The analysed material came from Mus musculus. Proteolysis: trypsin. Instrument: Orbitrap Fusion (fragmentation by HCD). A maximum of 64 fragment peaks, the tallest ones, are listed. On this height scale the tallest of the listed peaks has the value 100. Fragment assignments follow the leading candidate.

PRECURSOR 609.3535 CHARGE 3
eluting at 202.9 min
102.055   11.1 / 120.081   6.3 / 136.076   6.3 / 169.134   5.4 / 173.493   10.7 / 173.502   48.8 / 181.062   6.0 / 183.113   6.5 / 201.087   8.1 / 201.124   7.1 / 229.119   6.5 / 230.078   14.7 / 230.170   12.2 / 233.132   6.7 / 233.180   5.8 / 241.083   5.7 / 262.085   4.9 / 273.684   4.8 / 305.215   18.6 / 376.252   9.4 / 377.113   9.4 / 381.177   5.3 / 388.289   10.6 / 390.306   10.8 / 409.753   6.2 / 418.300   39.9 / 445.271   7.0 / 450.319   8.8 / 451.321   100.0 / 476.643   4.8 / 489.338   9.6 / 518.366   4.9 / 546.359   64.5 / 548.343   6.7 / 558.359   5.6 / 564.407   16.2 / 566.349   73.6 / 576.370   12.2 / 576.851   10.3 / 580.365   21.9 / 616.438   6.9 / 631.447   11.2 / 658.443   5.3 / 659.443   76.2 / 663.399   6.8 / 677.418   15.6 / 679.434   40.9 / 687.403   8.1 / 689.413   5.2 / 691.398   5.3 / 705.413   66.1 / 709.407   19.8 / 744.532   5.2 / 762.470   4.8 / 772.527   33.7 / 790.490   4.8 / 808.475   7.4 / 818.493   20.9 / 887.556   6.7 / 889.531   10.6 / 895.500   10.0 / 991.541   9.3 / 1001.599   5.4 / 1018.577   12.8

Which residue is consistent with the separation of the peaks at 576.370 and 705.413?
The difference is 129.043, which corresponds to glutamine (Q) with deamidation, residue mass 129.043.

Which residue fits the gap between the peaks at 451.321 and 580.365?
It works out to 129.044, which fits glutamate (E) (residue mass 129.043).

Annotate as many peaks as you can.
y1+ (451.321), y2+ (580.365), y3+ (709.407), y4+ (808.475), b1+ (376.252), b2+ (489.338), b3+ (576.370), b4+ (705.413), b5+ (818.493), b6+ (889.531), b7+ (1018.577), y3-H2O+ (691.398), b3-H2O+ (558.359), b4-H2O+ (687.403), a4+ (677.418), E immonium (102.055), tag ion (305.215)

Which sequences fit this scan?
(tmtpro)-ALSQ(deam)LAEVEEK(tmtpro)
Reliability: confident
Alternatives: none

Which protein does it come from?
Sorting nexin-2 (Snx2, Q9CWK8), residues 363 to 373 (not unique: other genes encoding it, 1).